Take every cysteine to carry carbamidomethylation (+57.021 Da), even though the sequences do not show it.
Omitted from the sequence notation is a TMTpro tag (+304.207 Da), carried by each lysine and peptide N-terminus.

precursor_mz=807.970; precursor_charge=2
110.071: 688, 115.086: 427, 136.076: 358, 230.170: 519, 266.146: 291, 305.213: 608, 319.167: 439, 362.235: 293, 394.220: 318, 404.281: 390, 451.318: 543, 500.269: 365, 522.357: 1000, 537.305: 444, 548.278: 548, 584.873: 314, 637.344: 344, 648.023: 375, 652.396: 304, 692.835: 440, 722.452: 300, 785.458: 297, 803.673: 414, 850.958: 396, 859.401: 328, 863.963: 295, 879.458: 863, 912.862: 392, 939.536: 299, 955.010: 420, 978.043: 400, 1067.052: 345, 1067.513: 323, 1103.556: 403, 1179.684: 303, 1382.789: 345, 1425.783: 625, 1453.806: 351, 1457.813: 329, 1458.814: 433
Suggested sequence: MTLNDTLAK
Estimated confidence: 0.99
Mods: only the fixed ones
Explained intensity: 22%
Bond coverage: 5 of 8
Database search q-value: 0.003
Order taken from the database: L3-D5, T6-L7
Fragment matches: y1 at 451.318 | y2 at 522.357 | y8 at 1179.684 | b2 at 537.305 | b5 at 879.458 | whole tag at 305.213

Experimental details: Sample species: Homo sapiens. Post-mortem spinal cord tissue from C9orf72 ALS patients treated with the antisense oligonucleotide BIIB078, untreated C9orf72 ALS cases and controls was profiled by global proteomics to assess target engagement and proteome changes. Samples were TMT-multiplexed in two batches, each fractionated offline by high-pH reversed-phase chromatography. The sample: run type: fraction series; material: spinal cord tissue; extract: high-pH reversed-phase peptide fraction; fraction: 06. The digesting enzyme was trypsin. Peptides were fragmented with HCD and the spectra were recorded on Orbitrap Astral.